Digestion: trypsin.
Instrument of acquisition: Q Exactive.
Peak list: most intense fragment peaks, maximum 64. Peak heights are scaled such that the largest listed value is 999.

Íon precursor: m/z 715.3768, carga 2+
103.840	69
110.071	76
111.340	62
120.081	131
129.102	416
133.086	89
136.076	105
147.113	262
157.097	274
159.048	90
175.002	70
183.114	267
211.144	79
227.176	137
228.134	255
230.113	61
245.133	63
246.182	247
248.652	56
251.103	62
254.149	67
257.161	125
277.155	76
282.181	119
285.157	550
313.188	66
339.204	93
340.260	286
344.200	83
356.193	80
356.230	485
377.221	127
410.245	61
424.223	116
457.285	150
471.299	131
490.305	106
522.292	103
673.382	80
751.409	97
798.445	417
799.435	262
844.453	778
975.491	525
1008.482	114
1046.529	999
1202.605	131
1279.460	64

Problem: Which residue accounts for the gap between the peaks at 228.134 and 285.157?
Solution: Gap: 57.023 | Match: glycine (G) | Residue mass: 57.021

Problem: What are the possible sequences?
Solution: AGVGVAMGNAQDIVK
Reliability: confident, 99%

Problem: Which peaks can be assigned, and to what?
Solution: {"y1-H2O": 129.10, "y1": 147.11, "internal GV": 157.10, "b3": 228.13, "y2": 246.18, "a4": 257.16, "b4": 285.16, "internal GVGV": 313.19, "y6": 673.38, "y8": 844.45, "y9": 975.49, "y10": 1046.53, "y12": 1202.61}

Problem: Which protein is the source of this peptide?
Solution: Cof-type HAD-IIB family hydrolase (PV946_16035, A0A9Q3LGW7), residues 211 to 225 (not unique: other genes encoding it, 1).

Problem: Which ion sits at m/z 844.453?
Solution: That's y8 at m/z 844.453, in other words the last 8 residues (GNAQDIVK), charge 1+.

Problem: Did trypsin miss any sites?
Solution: There are none.